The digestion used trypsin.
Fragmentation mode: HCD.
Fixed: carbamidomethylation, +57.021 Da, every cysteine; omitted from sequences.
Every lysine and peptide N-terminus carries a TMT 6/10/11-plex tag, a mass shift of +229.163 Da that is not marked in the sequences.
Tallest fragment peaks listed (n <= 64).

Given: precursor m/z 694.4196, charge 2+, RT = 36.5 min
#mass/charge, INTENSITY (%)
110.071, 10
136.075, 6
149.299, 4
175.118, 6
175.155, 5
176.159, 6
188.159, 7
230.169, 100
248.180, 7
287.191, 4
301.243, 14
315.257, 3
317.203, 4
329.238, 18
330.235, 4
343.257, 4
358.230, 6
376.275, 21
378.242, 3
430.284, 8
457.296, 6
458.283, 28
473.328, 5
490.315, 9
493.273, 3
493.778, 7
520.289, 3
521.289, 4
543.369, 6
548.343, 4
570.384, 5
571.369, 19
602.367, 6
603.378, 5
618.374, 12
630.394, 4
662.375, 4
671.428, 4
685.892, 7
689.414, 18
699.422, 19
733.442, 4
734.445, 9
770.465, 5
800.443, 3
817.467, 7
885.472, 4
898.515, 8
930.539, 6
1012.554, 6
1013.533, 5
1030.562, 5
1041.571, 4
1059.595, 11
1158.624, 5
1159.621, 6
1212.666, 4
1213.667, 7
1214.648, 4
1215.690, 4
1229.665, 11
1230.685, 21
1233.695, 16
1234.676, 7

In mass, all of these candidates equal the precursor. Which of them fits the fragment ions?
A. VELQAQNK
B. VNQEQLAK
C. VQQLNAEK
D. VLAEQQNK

VELQAQNK, labeled A. b and y ions with a match: 14 for A, 4 for B, 5 for C and 8 for D.

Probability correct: 99%
Fragment matches:
230.169,cleaved tag
301.243,a1
329.238,b1
376.275,y1
430.284,a2
458.283,b2
490.315,y2
521.289,y7-18^2
543.369,a3
571.369,b3
618.374,y3
671.428,a4
689.414,y4
699.422,b4
770.465,b5
800.443,y5-17
817.467,y5
898.515,b6
930.539,y6
1012.554,b7
1041.571,y7-18
1059.595,y7